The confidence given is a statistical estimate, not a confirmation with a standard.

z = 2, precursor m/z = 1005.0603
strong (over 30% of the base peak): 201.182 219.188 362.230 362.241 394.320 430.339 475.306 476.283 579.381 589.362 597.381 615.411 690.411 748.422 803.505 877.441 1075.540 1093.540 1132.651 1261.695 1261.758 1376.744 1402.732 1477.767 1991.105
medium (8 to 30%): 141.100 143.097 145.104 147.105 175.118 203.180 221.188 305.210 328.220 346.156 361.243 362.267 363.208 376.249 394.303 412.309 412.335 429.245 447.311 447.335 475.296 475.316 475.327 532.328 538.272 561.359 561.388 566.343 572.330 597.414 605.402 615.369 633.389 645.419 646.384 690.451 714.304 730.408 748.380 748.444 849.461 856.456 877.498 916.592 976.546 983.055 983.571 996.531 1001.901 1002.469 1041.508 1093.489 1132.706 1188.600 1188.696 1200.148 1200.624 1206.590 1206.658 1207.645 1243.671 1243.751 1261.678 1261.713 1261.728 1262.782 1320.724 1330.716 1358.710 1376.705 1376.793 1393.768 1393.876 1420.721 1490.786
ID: [+304.2054]-GLGTDEESILTLLTSR, probability 99%
Modified residues: an iTRAQ 8-plex tag on the N-terminus | Elemental formula: C79[13C]7H149N22[15N]O31 | Theoretical neutral mass: 2008.0995 Da | Explained intensity: 36% | Cleavages seen: 12 of 15 | Residues whose order the peaks leave open: E7-S8, L13-S15
Ion assignments:
* 175.118 = y1
* 305.210 = whole tag
* 328.220 = internal-ILT
* 362.230 = b1
* 475.316 = b2
* 476.283 = y4
* 572.330 = y5-NH3
* 589.362 = y5
* 615.369 = b4-H2O
* 633.389 = b4
* 690.411 = y6
* 730.408 = b5-H2O
* 748.422 = b5
* 803.505 = y7
* 849.461 = a6
* 877.441 = b6
* 916.592 = y8
* 996.531 = precursor-NH3²⁺
* 1075.540 = b8-H2O
* 1093.540 = b8
* 1132.651 = y10
* 1188.600 = b9-H2O
* 1243.671 = y11-H2O
* 1261.695 = y11
* 1358.710 = y12-H2O
* 1376.744 = y12
* 1402.732 = b11-H2O
* 1420.721 = b11
* 1477.767 = y13

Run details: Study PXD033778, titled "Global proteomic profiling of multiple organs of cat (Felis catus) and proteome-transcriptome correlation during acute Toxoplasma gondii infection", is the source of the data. Taxon: Felis catus. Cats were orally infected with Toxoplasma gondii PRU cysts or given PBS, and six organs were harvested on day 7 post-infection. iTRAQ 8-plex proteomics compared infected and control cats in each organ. Sample conditions: time: 7 days post-infection. Protein digestion was performed with trypsin. Instrument used: TripleTOF 5600.